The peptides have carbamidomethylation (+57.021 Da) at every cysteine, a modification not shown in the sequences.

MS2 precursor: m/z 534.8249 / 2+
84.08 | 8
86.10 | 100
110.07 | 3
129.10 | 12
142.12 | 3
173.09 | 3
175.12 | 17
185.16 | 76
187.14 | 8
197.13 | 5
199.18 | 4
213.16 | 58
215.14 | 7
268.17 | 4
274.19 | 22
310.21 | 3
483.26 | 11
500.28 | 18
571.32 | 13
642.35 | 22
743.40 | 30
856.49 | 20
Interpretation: VLLTAAPEVR
Conf.: confident, 99%
Other contenders: none in contention
Molecular formula: C48H85N13O14
Calculated monoisotopic mass: 1067.6339 Da
Mass error: +1.3 ppm
Neutral mass: 1067.635 Da
Fragment annotation: 86.10 imm(L/I), 173.09 internal TA, 175.12 y1, 185.16 a2, 187.14 internal LT-CO, 197.13 internal LT-H2O, 213.16 b2, 215.14 internal LT, 274.19 y2, 483.26 y4-NH3, 500.28 y4, 571.32 y5, 642.35 y6, 743.40 y7, 856.49 y8

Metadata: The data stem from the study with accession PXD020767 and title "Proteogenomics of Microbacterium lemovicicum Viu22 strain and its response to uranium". Species sampled: Microbacterium sp. LEw-1055. The sample: strain: Viu22. Proteins were cut into peptides with trypsin. Mass spectrometer used: Q Exactive HF.